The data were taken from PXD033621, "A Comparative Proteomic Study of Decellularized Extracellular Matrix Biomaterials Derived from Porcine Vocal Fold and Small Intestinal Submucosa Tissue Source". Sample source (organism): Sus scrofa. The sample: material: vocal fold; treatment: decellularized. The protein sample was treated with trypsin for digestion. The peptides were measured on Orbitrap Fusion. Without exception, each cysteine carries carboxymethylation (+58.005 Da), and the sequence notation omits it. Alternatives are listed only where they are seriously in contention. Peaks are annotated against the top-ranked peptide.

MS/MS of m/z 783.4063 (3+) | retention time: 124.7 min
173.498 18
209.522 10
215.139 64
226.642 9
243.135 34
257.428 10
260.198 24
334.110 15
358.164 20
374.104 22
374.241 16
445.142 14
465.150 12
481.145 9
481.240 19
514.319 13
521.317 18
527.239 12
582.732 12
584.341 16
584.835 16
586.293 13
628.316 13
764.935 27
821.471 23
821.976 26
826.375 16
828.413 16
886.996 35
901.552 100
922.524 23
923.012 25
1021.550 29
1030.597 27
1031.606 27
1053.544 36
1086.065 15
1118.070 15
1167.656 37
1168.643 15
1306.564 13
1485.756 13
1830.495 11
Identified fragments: 260.198 -> y2 +LK; 374.241 -> y3 +N; 521.317 -> y4 +F; 901.552 -> y8; 1030.597 -> y9 +E; 1167.656 -> y10 +H; 584.341 -> y10++; 764.935 -> y13++ +TFL; 821.471 -> y14++ +L; 886.996 -> y15++ +M; 922.524 -> y16++ +A; 1053.544 -> y18++ +DM(ox); 1118.070 -> y19++ +E; 243.135 -> b2 +IE; 358.164 -> b3 +D; 1021.550 -> y18-CH4SO++; 1086.065 -> y19-CH4SO++; 215.139 -> a2; 334.110 -> DM(ox)A internal; 465.150 -> DM(ox)AM internal; 821.976 -> y14++ 13C; 1031.606 -> y9 13C
Candidate: IEDM(ox)AMLTFLHEPAVLFNLK
Confidence in the match: near certain, 98%
Competing matches: none
PTMs: oxidation on M4 | Calculated mass: 2347.1956 Da | Precursor mass error: +0.6 ppm | Cleavages seen: 13 of 19 | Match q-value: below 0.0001